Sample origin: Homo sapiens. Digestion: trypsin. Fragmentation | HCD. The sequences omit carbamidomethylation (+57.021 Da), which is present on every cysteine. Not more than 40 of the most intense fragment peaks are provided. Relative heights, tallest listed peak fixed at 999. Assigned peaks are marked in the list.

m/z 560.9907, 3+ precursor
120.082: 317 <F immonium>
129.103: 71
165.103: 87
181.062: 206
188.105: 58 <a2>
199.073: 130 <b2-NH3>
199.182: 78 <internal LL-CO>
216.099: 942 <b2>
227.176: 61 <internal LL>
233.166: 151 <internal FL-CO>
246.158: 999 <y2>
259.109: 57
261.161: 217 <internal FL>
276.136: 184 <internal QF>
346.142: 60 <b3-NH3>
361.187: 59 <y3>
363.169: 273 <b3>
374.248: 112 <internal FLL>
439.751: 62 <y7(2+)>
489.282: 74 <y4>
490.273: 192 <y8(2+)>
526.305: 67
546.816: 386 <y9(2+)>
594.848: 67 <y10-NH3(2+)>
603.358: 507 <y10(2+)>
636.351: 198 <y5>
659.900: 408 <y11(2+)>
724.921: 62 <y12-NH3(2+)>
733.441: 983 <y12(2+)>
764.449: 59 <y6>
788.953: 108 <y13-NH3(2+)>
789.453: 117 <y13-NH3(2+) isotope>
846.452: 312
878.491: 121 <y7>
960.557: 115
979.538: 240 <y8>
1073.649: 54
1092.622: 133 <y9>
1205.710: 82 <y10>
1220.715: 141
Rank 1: SQFLLLTNKFKDAR
Probability correct: 99%
Runners-up: none close
PTMs: none; Chemical formula: C77H125N21O21; Precursor mass error: +8.5 ppm; Matched intensity: 87%; Bond coverage: 11 of 13; Protein: Poly(A)-specific ribonuclease PNLDC1 (PNLDC1, Q8NA58); Residues: 456-469; Precursor neutral mass: 1679.950 Da; Residues whose order the peaks leave open: S1-Q2, A13-R14